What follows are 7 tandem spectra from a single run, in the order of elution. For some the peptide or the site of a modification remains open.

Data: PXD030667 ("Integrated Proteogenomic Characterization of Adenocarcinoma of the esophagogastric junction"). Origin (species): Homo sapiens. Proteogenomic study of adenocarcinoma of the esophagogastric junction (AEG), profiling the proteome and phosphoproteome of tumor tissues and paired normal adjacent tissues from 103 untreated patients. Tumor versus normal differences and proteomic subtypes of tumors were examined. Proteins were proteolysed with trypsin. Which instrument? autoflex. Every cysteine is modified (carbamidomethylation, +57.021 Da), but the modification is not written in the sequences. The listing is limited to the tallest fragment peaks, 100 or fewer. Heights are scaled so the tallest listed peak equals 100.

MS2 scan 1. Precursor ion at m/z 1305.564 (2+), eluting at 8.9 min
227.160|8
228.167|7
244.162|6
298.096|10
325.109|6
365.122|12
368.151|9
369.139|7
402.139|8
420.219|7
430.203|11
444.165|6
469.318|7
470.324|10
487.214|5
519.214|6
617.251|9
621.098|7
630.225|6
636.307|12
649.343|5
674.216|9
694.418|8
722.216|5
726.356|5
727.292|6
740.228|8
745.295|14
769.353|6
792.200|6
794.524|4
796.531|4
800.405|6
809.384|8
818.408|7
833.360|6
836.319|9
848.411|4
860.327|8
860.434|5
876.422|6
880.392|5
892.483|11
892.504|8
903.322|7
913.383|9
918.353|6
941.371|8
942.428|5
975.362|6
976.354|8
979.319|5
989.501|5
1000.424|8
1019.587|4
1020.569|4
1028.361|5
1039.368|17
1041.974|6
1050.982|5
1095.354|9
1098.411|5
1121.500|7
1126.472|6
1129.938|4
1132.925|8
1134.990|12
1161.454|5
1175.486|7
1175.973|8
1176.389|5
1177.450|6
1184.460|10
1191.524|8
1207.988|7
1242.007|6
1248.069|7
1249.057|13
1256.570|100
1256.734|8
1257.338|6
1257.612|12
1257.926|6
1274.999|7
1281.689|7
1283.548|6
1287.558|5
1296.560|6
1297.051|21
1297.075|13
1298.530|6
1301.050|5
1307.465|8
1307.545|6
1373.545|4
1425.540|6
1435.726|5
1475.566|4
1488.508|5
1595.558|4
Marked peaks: 244.162 is y2 | 469.318 is y4 | 636.307 is y5 | 892.504 is y7 | 487.214 is b5 | 745.295 is b7 | 860.327 is b8 | 975.362 is b9 | 1475.566 is b14 | 794.524 is y7-H3PO4 | 989.501 is y8-H2O | 809.384 is y14-H2O++ | 1041.974 is y19-H3PO4++ | 727.292 is b7-H2O | 1028.361 is b10-H2O | 1134.990 is b21-H3PO4++ | 1175.486 is b21-NH3++ | 1256.570 is p-H3PO4++ | 1296.560 is p-H2O++ | 1297.051 is p-NH3++
Proposed peptides:
1) TEAQGEEDDAEGQDQDKKS(ph)PKPK (90%)
Theoretical neutral mass: 2609.1130 Da
Intensity explained: 31%
Observed mass: 2609.113 Da

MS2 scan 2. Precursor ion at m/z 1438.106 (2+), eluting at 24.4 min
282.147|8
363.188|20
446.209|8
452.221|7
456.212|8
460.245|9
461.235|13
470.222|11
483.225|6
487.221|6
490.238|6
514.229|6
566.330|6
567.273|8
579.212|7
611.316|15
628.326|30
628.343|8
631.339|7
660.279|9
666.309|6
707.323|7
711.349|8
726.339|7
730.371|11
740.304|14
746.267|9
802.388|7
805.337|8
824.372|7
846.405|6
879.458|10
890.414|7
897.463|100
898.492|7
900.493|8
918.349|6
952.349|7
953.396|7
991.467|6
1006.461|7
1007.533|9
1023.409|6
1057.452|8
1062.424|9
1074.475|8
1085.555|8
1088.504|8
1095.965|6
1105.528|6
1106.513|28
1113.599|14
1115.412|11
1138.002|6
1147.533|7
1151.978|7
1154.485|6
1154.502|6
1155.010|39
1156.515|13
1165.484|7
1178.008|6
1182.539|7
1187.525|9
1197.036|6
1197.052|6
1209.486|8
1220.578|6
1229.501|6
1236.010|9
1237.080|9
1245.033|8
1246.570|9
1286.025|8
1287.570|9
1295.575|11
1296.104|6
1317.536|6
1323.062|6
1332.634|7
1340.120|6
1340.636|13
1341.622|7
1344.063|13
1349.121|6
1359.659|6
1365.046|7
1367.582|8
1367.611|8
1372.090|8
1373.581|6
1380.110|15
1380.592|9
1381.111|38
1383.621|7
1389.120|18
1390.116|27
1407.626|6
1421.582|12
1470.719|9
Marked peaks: 363.188 is y3 | 460.245 is y4 | 628.326 is y6 | 897.463 is y9 | 1470.719 is y14 | 1154.502 is y22++ | 1245.033 is y23++ | 1344.063 is y25++ | 952.349 is b9 | 1023.409 is b10 | 1365.046 is b26++ | 879.458 is y9-H2O | 1007.533 is y10-H2O | 1105.528 is y22-H3PO4++ | 1236.010 is y23-H2O++ | 1246.570 is y24-H3PO4++ | 470.222 is b5-H3PO4 | 567.273 is b6-H3PO4 | 1389.120 is p-H3PO4++
Proposed peptides:
1) TSPTT(ph)PEASATNS(ph)PCTSKPATPAPSEK (40%)
2) TSPTT(ph)PEASAT(ph)NSPCTSKPATPAPSEK (10%)
3) T(ph)SPTTPEASATNS(ph)PCTSKPATPAPSEK (5%)
4) TS(ph)PTTPEASATNS(ph)PCTSKPATPAPSEK (5%)
Observed mass: 2874.197 Da

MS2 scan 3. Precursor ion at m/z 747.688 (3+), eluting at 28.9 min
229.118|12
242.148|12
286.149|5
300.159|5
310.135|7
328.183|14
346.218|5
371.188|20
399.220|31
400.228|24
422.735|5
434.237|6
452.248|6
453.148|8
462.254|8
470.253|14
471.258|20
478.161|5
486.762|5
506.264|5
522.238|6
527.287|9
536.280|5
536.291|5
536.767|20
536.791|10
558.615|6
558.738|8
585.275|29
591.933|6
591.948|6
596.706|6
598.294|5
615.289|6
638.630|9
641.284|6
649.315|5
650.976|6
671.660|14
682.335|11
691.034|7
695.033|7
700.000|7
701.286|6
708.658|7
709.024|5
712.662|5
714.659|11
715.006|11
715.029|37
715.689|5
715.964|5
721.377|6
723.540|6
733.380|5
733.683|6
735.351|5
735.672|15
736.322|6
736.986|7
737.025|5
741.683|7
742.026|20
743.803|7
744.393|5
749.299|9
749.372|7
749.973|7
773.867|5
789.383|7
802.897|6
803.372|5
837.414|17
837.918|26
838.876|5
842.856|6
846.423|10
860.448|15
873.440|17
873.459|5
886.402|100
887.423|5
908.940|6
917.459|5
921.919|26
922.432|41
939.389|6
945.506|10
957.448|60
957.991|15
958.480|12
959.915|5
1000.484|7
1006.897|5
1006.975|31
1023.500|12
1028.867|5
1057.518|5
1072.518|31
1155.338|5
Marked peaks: 860.448 is y7 | 1072.518 is y9 | 536.767 is y9++ | 886.402 is y15++ | 921.919 is y16++ | 957.448 is y17++ | 638.630 is y17+++ | 1006.975 is y18++ | 229.118 is b2 | 328.183 is b3 | 399.220 is b4 | 470.253 is b5 | 585.275 is b11++ | 286.149 is y2-NH3 | 371.188 is y6-H2O++ | 837.414 is y15-H3PO4++ | 957.991 is y18-H3PO4++ | 452.248 is b5-H2O | 536.291 is b11-H3PO4++ | 715.029 is p-H3PO4+++ | 741.683 is p-H2O+++ | 742.026 is p-NH3+++ | 242.148 is internal-VAA | 462.254 is internal-PAHR | 837.918 is y15-H3PO4++ M+1
Proposed peptides:
1) VEVAAPAHRGT(ph)PDTDLEVQR (90%)
Theoretical neutral mass: 2240.0587 Da
Intensity explained: 50%
Source protein: Ataxin-1-like (ATXN1L, P0C7T5)
Observed mass: 2240.042 Da

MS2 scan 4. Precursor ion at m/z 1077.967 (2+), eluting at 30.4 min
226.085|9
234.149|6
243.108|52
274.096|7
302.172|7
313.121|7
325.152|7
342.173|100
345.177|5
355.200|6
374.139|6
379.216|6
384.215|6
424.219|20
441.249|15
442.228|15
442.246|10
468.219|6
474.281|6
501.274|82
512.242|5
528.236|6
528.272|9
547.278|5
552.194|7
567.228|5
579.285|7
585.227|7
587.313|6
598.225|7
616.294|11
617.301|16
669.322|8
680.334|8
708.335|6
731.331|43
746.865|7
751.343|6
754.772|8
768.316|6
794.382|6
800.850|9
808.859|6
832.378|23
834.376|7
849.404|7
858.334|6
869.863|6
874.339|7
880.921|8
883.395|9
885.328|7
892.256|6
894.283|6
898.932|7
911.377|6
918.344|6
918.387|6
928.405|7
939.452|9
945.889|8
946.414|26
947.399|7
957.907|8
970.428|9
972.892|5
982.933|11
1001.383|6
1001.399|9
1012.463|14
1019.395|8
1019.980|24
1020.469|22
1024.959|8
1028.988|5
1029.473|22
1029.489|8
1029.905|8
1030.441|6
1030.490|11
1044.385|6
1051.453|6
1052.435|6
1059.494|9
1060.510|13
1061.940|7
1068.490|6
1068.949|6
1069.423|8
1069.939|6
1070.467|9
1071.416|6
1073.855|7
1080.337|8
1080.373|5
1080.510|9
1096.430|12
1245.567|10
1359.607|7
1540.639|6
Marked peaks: 501.274 is y5 | 616.294 is y6 | 731.331 is y7 | 832.378 is y8 | 946.414 is y9 | 1059.494 is y10 | 1245.567 is y12 | 1359.607 is y13 | 243.108 is b2 | 342.173 is b3 | 441.249 is b4 | 528.272 is b5 | 1096.430 is b10 | 928.405 is y9-H2O | 808.859 is y16-H3PO4++ | 226.085 is b2-NH3 | 325.152 is b3-NH3 | 424.219 is b4-NH3 | 1028.988 is p-H3PO4++ | 1068.949 is p-H2O++ | 1029.489 is p-H3PO4++ M+1
Proposed peptides:
1) NQVVSS(ph)TNGELNTDDPTAGR (55%)
2) NQVVSST(ph)NGELNTDDPTAGR (35%)
3) NQVVS(ph)STNGELNTDDPTAGR (5%)
Observed mass: 2153.919 Da

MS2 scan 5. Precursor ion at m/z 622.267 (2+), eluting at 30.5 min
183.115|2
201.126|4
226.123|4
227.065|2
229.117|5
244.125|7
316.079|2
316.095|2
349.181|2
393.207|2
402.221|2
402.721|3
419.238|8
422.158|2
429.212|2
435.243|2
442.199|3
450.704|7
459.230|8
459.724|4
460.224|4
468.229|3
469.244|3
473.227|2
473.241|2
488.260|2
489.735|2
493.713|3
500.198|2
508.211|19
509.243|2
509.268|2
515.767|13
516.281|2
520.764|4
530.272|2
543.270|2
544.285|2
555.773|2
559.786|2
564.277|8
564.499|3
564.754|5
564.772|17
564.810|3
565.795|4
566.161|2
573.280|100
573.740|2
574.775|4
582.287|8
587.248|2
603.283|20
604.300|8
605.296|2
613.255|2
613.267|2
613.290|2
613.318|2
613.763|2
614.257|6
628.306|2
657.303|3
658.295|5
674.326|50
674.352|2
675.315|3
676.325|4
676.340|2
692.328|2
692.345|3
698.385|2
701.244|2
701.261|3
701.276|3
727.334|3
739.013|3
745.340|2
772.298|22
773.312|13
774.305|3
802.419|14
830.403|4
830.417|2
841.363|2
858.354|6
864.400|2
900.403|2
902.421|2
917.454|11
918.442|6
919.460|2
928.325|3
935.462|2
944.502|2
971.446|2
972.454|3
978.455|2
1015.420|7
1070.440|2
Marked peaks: 419.238 is y3 | 701.276 is y5 | 772.298 is y6 | 900.403 is y7 | 450.704 is y7++ | 1015.420 is y8 | 508.211 is y8++ | 564.754 is y9++ | 229.117 is b2 | 543.270 is b5 | 658.295 is b6 | 402.221 is y3-NH3 | 488.260 is y4-H3PO4 | 603.283 is y5-H3PO4 | 674.326 is y6-H3PO4 | 802.419 is y7-H3PO4 | 917.454 is y8-H3PO4 | 459.230 is y8-H3PO4++ | 515.767 is y9-H3PO4++ | 727.334 is b7-H3PO4 | 858.354 is b8-H3PO4 | 971.446 is b9-H3PO4 | 201.126 is a2 | 573.280 is p-H3PO4++ | 613.267 is p-H2O++ | 613.763 is p-NH3++ | 244.125 is internal-DK
Proposed peptides:
1) DLDKADS(ph)MIR (99%)
Theoretical neutral mass: 1242.5316 Da
Intensity explained: 60%
Source protein: Plectin (PLEC, Q15149)
Observed mass: 1242.519 Da

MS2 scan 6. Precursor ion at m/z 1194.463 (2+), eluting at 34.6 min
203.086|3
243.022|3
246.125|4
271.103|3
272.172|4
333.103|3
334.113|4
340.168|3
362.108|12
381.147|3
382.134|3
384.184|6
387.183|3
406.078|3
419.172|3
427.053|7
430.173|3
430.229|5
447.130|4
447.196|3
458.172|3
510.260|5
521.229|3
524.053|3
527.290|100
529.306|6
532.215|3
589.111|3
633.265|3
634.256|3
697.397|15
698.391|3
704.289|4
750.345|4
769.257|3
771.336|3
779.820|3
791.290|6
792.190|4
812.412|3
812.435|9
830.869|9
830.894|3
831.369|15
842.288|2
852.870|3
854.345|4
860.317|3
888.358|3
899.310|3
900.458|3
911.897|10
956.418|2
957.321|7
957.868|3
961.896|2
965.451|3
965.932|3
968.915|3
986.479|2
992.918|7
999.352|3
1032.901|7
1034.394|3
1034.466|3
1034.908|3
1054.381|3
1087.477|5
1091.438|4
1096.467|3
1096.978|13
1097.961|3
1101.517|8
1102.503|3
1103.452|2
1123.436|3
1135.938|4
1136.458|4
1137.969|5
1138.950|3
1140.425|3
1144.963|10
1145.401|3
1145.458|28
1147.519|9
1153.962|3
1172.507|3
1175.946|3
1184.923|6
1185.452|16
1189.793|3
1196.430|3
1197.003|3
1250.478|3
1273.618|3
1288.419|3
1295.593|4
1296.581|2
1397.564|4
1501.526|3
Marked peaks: 272.172 is y2 | 527.290 is y5 | 697.397 is y7 | 812.435 is y8 | 986.479 is y10 | 1101.517 is y11 | 362.108 is b3 | 532.215 is b5 | 633.265 is b6 | 510.260 is y5-NH3 | 458.172 is b4-NH3 | 860.317 is b8-NH3 | 334.113 is a3 | 1145.458 is p-H3PO4++ | 1185.452 is p-H2O++ | 387.183 is internal-LGTD
Proposed peptides:
1) SNCLGTDEDS(ph)QDSSDGIPSAPR (90%)
Theoretical neutral mass: 2386.9220 Da
Intensity explained: 40%
Source protein: Histone acetyltransferase KAT5 (KAT5, Q92993)
Observed mass: 2386.911 Da

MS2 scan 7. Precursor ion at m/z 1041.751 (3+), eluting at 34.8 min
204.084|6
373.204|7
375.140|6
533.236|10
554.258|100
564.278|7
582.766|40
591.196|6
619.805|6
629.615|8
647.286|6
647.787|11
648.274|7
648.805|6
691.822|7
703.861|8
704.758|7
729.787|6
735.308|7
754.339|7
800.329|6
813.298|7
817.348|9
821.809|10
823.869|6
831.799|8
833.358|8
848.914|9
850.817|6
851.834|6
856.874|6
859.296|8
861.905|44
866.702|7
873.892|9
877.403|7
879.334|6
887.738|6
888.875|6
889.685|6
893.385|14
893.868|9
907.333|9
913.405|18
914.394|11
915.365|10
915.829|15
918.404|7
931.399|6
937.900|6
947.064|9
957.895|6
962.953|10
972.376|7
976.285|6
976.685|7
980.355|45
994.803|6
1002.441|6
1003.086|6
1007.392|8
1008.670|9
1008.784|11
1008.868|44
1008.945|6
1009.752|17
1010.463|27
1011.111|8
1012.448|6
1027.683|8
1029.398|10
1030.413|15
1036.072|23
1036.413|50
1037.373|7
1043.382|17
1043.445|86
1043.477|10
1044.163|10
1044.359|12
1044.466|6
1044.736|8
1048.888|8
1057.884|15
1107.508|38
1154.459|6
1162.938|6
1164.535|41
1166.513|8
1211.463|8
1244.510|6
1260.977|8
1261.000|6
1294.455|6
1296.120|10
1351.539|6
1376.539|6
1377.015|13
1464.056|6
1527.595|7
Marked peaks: 373.204 is y3 | 533.236 is y4 | 913.405 is y8 | 1010.463 is y9 | 1107.508 is y10 | 554.258 is y10++ | 1164.535 is y11 | 582.766 is y11++ | 647.286 is y12++ | 1527.595 is b14 | 821.809 is b15++ | 915.829 is b17++ | 980.355 is b18++ | 1008.868 is b19++ | 1154.459 is b22++ | 704.758 is b13-H2O++ | 1036.072 is p-NH3+++ | 1036.413 is p-NH3+++ M+1
Proposed peptides:
1) S(ph)TSVDHSSTDLESTDGMEGPPPPDACPEK (75%)
Observed mass: 3122.231 Da